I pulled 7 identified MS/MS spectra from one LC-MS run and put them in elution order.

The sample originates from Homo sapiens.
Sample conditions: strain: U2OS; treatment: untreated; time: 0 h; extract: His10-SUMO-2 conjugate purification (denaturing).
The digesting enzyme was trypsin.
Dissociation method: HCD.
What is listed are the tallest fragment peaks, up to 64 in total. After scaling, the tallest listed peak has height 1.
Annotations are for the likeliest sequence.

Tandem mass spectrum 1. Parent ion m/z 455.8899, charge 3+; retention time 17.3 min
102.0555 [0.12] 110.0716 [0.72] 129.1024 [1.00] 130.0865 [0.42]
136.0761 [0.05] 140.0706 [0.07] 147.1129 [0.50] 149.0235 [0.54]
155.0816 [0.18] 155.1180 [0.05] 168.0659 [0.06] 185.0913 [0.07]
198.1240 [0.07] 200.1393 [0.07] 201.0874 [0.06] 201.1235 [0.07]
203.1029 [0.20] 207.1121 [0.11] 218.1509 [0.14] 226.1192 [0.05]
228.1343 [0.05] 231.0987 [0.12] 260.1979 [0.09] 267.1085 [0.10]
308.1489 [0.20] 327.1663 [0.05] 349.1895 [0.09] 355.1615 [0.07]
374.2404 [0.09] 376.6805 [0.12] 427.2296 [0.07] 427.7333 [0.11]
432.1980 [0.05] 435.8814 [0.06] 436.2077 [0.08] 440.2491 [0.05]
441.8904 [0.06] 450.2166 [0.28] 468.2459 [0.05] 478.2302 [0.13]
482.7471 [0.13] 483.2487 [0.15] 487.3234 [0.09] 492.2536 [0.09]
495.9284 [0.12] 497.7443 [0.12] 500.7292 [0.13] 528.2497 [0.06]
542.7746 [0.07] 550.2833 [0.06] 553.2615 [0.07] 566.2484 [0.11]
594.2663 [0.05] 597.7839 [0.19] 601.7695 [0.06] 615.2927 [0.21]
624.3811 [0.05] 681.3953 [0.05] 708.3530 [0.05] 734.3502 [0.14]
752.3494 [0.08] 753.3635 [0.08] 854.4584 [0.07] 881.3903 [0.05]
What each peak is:
  147.1129 y1 +K
  218.1509 y2 +A
  349.1895 y3 +M
  478.2302 y4 +E
  615.2927 y5 +H
  308.1489 y5(2+)
  752.3494 y6 +H
  376.6805 y6(2+)
  881.3903 y7 +E
  497.7443 y8(2+) +I
  597.7839 y10(2+) +AE
  129.1024 y1-H2O
  130.0865 y1-NH3
  200.1393 y2-H2O
  201.1235 y2-NH3
  432.1980 y7-H2O(2+)
  553.2615 y9-H2O(2+)
  226.1192 b2-NH3
  355.1615 b3-NH3
  468.2459 b4-NH3
  734.3502 b6-NH3
  436.2077 b7-NH3(2+)
  500.7292 b8-NH3(2+)
  566.2484 b9-NH3(2+)
  601.7695 b10-NH3(2+)
  450.2166 precursor-NH3(3+)
  201.0874 internal AE
  267.1085 internal EH
  102.0555 imm E
  110.0716 imm H
Top hit: [Carbamyl]-KAEIEHHEMAK
Confidence: very strong
Lower-ranked matches: none close
PTMs: carbamylation on the N-terminus
Elemental formula: C57H92N18O19S
Precursor mass error: -2.1 ppm
Intensity explained: 63%
Protein match: Protein polybromo-1 (PBRM1, Q86U86)
Species: Homo sapiens
Stretches of unproven order: A2-E3

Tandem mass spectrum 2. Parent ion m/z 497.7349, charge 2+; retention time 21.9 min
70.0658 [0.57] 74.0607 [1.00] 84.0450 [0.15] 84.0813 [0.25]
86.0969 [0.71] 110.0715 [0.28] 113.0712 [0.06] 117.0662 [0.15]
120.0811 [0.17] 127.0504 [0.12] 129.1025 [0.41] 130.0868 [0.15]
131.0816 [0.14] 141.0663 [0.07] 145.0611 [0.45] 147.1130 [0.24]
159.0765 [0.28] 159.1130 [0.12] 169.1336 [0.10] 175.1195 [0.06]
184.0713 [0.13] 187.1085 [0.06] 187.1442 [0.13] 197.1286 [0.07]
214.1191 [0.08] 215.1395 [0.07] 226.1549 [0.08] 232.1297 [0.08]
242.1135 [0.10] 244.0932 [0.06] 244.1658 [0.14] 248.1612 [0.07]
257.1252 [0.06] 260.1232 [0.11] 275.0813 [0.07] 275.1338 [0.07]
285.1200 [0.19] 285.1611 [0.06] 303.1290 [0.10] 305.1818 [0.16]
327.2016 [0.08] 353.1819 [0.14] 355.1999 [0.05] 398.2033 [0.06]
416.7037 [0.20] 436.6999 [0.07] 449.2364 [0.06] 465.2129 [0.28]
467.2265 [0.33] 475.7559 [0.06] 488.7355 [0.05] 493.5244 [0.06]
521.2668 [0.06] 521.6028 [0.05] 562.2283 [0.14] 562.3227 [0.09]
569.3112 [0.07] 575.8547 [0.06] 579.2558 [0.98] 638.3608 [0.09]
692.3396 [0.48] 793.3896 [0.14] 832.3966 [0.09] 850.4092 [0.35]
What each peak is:
  147.1130 y1 +K
  248.1612 y2 +T
  305.1818 y3 +G
  465.2129 y4 +C[Carbamidomethyl]
  579.2558 y5 +N
  692.3396 y6 +I
  793.3896 y7 +T
  850.4092 y8 +G
  145.0611 b1 +[Carbamyl]-T
  303.1290 b3 +GT
  129.1025 y1-H2O
  130.0868 y1-NH3
  562.2283 y5-NH3
  832.3966 y8-H2O
  416.7037 y8-H2O(2+)
  184.0713 b2-H2O
  285.1200 b3-H2O
  398.2033 b4-H2O
  117.0662 a1
  275.1338 a3
  131.0816 internal GT-CO
  141.0663 internal GT-H2O
  159.0765 internal GT
  187.1442 internal TI-CO
  197.1286 internal TI-H2O
  215.1395 internal TI
  275.0813 internal NC[Carbamidomethyl]
  74.0607 imm T
  84.0813 imm K-NH3
  86.0969 imm L/I
Top hit: [Carbamyl]-TGTINC[Carbamidomethyl]GTK
Confidence: very strong
Lower-ranked matches: none close
PTMs: carbamylation on the N-terminus and carbamidomethylation on C6
Elemental formula: C38H67N13O16S
Precursor mass error: +0.3 ppm
Intensity explained: 67%
Protein match: E3 SUMO-protein ligase ZNF451 (ZNF451, Q9Y4E5)
Species: Homo sapiens
Stretches of unproven order: none

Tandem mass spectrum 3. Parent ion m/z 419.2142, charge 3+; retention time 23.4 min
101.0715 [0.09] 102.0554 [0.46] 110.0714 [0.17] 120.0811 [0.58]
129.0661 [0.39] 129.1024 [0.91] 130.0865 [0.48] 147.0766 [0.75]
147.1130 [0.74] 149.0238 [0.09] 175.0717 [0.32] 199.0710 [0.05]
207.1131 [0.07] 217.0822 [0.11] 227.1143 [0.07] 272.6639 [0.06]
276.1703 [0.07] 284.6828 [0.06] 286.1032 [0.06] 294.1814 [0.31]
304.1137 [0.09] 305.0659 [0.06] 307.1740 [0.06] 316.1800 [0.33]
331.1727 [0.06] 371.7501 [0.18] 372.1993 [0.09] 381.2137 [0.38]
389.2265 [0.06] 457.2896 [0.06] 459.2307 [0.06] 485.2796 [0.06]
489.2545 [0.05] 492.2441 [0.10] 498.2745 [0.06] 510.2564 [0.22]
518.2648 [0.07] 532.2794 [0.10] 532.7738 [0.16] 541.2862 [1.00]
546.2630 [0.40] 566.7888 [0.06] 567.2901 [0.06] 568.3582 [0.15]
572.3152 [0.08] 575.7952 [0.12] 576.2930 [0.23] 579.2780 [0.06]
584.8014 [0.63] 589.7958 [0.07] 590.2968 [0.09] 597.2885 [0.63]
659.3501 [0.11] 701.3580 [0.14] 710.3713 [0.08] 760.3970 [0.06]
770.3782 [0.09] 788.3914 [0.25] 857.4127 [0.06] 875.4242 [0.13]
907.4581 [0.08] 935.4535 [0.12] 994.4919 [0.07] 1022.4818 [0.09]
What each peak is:
  147.1130 y1 +K
  294.1814 y2 +F
  381.2137 y3 +S
  510.2564 y4 +E
  597.2885 y5 +S
  710.3713 y6 +L
  541.2862 y9(2+) +SRQ
  584.8014 y10(2+) +S
  175.0717 b2 +SS
  546.2630 b5 +SRQ
  659.3501 b6 +L
  875.4242 b8 +SE
  129.1024 y1-H2O
  130.0865 y1-NH3
  276.1703 y2-H2O
  492.2441 y4-H2O
  579.2780 y5-H2O
  489.2545 y8-NH3(2+)
  532.2794 y9-H2O(2+)
  532.7738 y9-NH3(2+)
  575.7952 y10-H2O(2+)
  576.2930 y10-NH3(2+)
  857.4127 b8-H2O
  147.0766 a2
  518.2648 a5
  199.0710 internal SE-H2O
  217.0822 internal SE
  286.1032 internal SES-H2O
  304.1137 internal SES
  331.1727 internal SSR
  372.1993 internal SRQ
  459.2307 internal SSRQ
  101.0715 imm Q
  102.0554 imm E
  120.0811 imm F
Top hit: SSSRQLSESFK
Confidence: very strong
Lower-ranked matches: none close
PTMs: none
Elemental formula: C52H86N16O20
Precursor mass error: +0.3 ppm
Intensity explained: 75%
Protein match: FACT complex subunit SSRP1 (SSRP1, Q08945)
Species: Homo sapiens
Stretches of unproven order: S3-Q5

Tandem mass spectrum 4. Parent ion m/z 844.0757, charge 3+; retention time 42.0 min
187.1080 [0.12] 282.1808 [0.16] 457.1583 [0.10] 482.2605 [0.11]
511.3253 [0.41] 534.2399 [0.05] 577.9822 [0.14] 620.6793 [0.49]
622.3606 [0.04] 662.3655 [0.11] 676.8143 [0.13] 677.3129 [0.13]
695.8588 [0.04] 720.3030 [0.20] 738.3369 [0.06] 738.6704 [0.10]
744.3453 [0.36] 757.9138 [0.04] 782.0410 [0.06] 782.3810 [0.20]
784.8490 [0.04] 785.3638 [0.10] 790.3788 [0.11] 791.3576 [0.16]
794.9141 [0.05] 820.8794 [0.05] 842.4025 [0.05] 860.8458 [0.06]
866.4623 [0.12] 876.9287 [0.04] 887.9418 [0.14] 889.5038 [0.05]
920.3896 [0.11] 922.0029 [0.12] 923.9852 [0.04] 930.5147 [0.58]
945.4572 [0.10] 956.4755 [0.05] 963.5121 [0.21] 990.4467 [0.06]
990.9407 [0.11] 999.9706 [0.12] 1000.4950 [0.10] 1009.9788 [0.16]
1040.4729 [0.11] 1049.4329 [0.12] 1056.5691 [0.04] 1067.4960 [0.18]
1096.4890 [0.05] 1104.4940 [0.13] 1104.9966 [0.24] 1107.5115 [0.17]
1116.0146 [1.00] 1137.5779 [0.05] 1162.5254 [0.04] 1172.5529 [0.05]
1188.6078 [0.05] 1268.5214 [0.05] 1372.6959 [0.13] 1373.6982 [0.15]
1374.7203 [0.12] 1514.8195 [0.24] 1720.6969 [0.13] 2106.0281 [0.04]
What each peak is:
  511.3253 y5
  866.4623 y8 +PEE
  963.5121 y9 +P
  482.2605 y9(2+)
  1137.5779 y11 +SS
  794.9141 y15(2+)
  887.9418 y17(2+) +GE
  945.4572 y18(2+) +D
  1009.9788 y19(2+) +E
  1067.4960 y20(2+) +D
  1116.0146 y21(2+) +P
  744.3453 y21(3+)
  1172.5529 y22(2+) +I
  782.0410 y22(3+)
  187.1080 b2 +VS
  622.3606 y6-H2O
  1107.5115 y21-NH3(2+)
  282.1808 b3-H2O
  738.3369 b7-H2O
  457.1583 internal PDED
Top hit: VSIPDEDGESRAHSSPPEEPGPLK
Confidence: strong
Lower-ranked matches: none close
PTMs: none
Elemental formula: C107H168N30O41
Precursor mass error: +2.7 ppm
Intensity explained: 41%
Protein match: Uncharacterized protein C14orf93 (C14orf93, Q9H972)
Species: Homo sapiens
Stretches of unproven order: V1-S2, G8-E9, S10-H13, P17-E19, P20-K24

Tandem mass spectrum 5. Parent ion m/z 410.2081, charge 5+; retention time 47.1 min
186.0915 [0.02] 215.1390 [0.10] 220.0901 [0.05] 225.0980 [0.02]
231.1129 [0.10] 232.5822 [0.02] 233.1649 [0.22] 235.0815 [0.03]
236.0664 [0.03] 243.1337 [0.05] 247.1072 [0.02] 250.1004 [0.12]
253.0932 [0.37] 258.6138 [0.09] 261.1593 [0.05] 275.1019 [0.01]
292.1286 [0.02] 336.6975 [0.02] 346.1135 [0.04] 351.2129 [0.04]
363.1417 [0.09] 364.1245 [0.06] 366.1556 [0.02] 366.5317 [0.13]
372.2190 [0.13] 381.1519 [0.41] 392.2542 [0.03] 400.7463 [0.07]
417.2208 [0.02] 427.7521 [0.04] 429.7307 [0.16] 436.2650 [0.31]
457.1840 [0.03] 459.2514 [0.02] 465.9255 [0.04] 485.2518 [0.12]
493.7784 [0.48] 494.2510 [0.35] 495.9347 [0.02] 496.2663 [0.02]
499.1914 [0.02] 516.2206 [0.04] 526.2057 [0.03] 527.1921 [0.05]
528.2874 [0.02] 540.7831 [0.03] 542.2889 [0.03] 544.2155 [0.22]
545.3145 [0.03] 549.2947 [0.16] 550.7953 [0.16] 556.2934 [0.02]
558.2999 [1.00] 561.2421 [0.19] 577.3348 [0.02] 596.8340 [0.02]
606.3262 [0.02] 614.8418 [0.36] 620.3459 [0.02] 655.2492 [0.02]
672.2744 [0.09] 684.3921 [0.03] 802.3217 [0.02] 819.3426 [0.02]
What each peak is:
  545.3145 y4
  351.2129 y5(2+) +R
  400.7463 y6(2+) +V
  436.2650 y7(2+) +A
  493.7784 y8(2+) +D
  558.2999 y9(2+) +E
  614.8418 y10(2+) +L
  459.2514 y11(3+) +F
  556.2934 y13(3+) +YQ
  253.0932 b2 +DH
  381.1519 b3 +Q
  544.2155 b4 +Y
  672.2744 b5 +Q
  819.3426 b6 +F
  528.2874 y4-NH3
  684.3921 y5-NH3
  427.7521 y7-NH3(2+)
  549.2947 y9-H2O(2+)
  606.3262 y10-NH3(2+)
  235.0815 b2-H2O
  363.1417 b3-H2O
  364.1245 b3-NH3
  526.2057 b4-H2O
  527.1921 b4-NH3
  655.2492 b5-NH3
  802.3217 b6-NH3
  225.0980 a2
  516.2206 a4
  215.1390 internal LE-CO
  233.1649 internal FL-CO
  243.1337 internal LE
  261.1593 internal FL
  292.1286 internal QY
Top hit: DHQYQFLEDAVRNQRK
Confidence: very strong
Lower-ranked matches: none close
PTMs: none
Elemental formula: C88H135N29O28
Precursor mass error: +0.5 ppm
Intensity explained: 68%
Protein match: Transcription intermediary factor 1-beta (TRIM28, Q13263)
Species: Homo sapiens
Stretches of unproven order: D1-H2, N13-K16

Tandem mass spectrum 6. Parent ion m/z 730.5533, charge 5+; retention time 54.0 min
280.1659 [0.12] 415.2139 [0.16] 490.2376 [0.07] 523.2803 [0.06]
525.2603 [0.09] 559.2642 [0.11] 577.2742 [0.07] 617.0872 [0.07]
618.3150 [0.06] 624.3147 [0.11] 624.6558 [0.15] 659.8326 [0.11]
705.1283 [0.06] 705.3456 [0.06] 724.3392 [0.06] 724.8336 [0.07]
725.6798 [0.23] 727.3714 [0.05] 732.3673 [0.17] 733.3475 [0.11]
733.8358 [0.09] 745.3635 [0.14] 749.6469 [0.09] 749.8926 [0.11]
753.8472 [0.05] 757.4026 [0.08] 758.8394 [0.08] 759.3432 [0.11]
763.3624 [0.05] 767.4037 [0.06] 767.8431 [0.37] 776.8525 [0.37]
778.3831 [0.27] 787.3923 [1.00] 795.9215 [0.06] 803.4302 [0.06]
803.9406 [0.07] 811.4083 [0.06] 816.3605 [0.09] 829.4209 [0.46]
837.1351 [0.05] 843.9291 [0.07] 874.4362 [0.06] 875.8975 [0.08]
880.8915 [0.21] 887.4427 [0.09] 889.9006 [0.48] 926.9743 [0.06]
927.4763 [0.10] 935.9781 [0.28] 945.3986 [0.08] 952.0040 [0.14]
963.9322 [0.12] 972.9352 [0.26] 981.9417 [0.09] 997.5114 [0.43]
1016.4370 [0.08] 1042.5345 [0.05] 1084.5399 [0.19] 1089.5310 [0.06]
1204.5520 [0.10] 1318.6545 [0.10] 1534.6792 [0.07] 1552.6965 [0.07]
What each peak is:
  732.3673 y7
  829.4209 y8 +P
  415.2139 y8(2+)
  997.5114 y10 +PA
  1084.5399 y11 +S
  1318.6545 y13 +PH
  659.8326 y13(2+)
  787.3923 y16(2+) +PGT
  525.2603 y16(3+)
  843.9291 y17(2+) +L
  887.4427 y18(2+) +S
  935.9781 y19(2+) +P
  624.3147 y19(3+)
  1089.5310 b10
  1204.5520 b11 +N[Deamidated]
  1552.6965 b15
  776.8525 b15(2+)
  889.9006 b17(2+) +PE
  981.9417 b19(2+) +PS
  811.4083 y8-H2O
  778.3831 y16-H2O(2+)
  926.9743 y19-H2O(2+)
  1534.6792 b15-H2O
  767.8431 b15-H2O(2+)
  880.8915 b17-H2O(2+)
  972.9352 b19-H2O(2+)
  490.2376 internal PGTPH
  577.2742 internal PGTPHS
  927.4763 y19-H2O(2+)+i
Top hit: EGPVGPHRMQN[Deamidated]GFGSPEPSLPGTPHSPAPPSGGTWK
Confidence: strong
Lower-ranked matches: none close
PTMs: deamidation on N11
Elemental formula: C161H238N46O50S
Precursor mass error: +2.3 ppm
Intensity explained: 67%
Protein match: Zinc finger protein 687 (ZNF687, Q8N1G0)
Species: Homo sapiens
Stretches of unproven order: E1-Q10, G12-S15, P16-E17, P21-T23, P24-H25, P27-A28, P30-K36

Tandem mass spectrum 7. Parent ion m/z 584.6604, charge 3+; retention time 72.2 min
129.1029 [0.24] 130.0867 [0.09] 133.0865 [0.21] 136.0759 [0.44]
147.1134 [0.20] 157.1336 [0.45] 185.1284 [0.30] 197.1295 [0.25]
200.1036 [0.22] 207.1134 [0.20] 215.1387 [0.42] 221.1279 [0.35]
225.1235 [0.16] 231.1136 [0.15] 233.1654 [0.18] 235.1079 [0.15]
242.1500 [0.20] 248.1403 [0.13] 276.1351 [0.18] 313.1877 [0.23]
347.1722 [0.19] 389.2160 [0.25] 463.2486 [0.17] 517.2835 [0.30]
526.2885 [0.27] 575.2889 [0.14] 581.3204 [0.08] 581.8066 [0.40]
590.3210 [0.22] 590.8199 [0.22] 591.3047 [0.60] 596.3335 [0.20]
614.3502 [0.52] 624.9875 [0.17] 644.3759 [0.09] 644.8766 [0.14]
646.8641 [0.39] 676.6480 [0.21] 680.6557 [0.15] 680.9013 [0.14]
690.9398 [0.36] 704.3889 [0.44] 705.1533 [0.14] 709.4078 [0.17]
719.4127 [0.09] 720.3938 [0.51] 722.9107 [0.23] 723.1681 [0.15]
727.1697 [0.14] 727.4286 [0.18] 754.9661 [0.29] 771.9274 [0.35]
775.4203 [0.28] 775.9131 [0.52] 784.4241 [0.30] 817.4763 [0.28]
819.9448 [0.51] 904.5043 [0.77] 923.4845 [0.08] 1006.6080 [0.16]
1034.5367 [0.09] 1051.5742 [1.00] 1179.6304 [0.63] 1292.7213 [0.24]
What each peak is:
  147.1134 y1 +K
  463.2486 y3 +C[Carbamidomethyl]R
  591.3047 y4 +Q
  704.3889 y5 +I
  817.4763 y6 +L
  904.5043 y7 +S
  1051.5742 y8 +F
  526.2885 y8(2+)
  1179.6304 y9 +Q
  590.3210 y9(2+)
  1292.7213 y10 +L
  646.8641 y10(2+)
  720.3938 y11(2+) +F
  784.4241 y12(2+) +Q
  819.9448 y13(2+) +A
  185.1284 b2 +IA
  313.1877 b3 +Q
  129.1029 y1-H2O
  130.0867 y1-NH3
  1034.5367 y8-NH3
  517.2835 y8-H2O(2+)
  581.3204 y9-H2O(2+)
  581.8066 y9-NH3(2+)
  775.4203 y12-H2O(2+)
  775.9131 y12-NH3(2+)
  157.1336 a2
  200.1036 internal AQ
  207.1134 internal FS-CO
  235.1079 internal FS
  242.1500 internal LQ
  248.1403 internal QF-CO
  276.1351 internal QF
  347.1722 internal AQF
  389.2160 internal QFL
  590.8199 y9(2+)+i
Top hit: IAQFLQFSLIQC[Carbamidomethyl]RK
Confidence: very strong
Lower-ranked matches: none close
PTMs: carbamidomethylation on C12
Elemental formula: C80H130N22O20S
Precursor mass error: +2.4 ppm
Intensity explained: 64%
Protein match: Protein TASOR (TASOR, Q9UK61)
Species: Homo sapiens
Stretches of unproven order: C12-R13